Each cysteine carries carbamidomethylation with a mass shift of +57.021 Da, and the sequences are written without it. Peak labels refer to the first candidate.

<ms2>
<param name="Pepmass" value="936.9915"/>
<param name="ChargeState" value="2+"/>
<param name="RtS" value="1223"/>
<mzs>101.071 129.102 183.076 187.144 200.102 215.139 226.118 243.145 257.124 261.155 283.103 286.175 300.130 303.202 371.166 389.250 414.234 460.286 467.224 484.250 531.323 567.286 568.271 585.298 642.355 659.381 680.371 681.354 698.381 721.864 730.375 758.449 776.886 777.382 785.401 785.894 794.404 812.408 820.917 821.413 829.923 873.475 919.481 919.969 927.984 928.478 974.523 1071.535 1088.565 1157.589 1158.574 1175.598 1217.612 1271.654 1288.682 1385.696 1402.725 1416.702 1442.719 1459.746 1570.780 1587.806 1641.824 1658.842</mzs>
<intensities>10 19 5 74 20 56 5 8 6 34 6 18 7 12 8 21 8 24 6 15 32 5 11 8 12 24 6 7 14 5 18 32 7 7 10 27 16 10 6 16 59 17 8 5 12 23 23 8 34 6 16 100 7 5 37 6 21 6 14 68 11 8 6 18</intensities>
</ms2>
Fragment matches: y2 261.16, y3 389.25, y4 460.29, y5 531.32, y6 659.38, y7 758.45, y8 873.48, y9 974.52, y10 1088.57, y11 1175.60, y12 1288.68, y13 1402.73, y14 1459.75, y14^2+ 730.38, y15 1587.81, y15^2+ 794.40, y16 1658.84, y16^2+ 829.92, b2 215.14, b3 286.18, b4 414.23, b6 585.30, b7 698.38, y1-H2O 129.10, y2-H2O 243.15, y6-NH3 642.36, y10-NH3 1071.54, y11-H2O 1157.59, y11-NH3 1158.57, y12-NH3 1271.65, y13-NH3 1385.70, y14-NH3 1442.72, y14-NH3^2+ 721.86, y15-NH3 1570.78, y15-NH3^2+ 785.89, y16-NH3 1641.82, y16-H2O^2+ 820.92, y16-NH3^2+ 821.41, b6-H2O 567.29, b6-NH3 568.27, b7-H2O 680.37, b7-NH3 681.35, a2 187.14, parent-H2O^2+ 927.98, parent-NH3^2+ 928.48, int AQ 200.10, int AQG 257.12, int QGN 300.13, int AQGN 371.17, imm. Q 101.07
ID: TIAQGNLSNTDVQAAKNK
Confidence: 99%
Lower-ranked matches: n/a
Mods: none
Calculated monoisotopic mass: 1871.9701 Da
Precursor mass error: -0.9 ppm
Bonds covered: 15 of 17
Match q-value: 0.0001
From protein: Cytochrome b-c1 complex subunit 2, mitochondrial (UQCRC2, P22695)
Protein positions: 360-377
Species: Homo sapiens
Neutral mass: 1871.968 Da

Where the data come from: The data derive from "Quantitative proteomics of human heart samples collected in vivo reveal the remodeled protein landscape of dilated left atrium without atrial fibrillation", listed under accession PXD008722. Organism of origin: Homo sapiens. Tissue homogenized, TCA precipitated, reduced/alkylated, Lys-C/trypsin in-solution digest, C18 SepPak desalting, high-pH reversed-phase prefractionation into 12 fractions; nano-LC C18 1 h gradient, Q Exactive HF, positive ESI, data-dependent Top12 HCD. Experimental condition: material: right atrium biopsy; clinical group: mitral valve regurgitation; fraction: 3. Proteolysis: trypsin. The data were collected using HCD fragmentation.